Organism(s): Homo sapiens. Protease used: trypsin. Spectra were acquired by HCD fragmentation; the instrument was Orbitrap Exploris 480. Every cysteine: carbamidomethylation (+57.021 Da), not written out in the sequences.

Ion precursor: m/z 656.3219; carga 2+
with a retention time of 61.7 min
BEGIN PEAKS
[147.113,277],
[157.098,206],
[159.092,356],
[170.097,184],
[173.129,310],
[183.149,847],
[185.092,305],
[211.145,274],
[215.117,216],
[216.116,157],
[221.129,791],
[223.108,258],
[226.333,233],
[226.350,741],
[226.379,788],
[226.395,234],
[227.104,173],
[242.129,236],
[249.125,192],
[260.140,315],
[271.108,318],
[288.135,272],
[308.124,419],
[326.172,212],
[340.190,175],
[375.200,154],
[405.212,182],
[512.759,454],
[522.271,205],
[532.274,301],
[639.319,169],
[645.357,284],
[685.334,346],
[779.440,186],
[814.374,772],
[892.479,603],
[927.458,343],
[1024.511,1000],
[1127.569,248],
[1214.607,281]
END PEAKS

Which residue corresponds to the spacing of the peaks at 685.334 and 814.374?
The spacing comes out at 129.040. That corresponds to glutamate (E), residue mass 129.043.

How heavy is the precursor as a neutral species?
Multiplying (m/z − 1.00728) by 2 gives a neutral mass of 1310.629 Da.

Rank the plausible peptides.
{"WTPIEYFNNK": "99%"}

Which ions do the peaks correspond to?
y1+ at 147.11, imm(W) at 159.09, a2+ at 260.14, b2+ at 288.14, internal-PIE at 340.19, y3+ at 375.20, y8++ at 512.76, y4+ at 522.27, y5+ at 685.33, y6+ at 814.37, y7+ at 927.46, y8+ at 1024.51

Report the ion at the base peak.
That's y8+ at m/z 1024.511, in other words the last 8 residues (PIEYFNNK), charge 1+.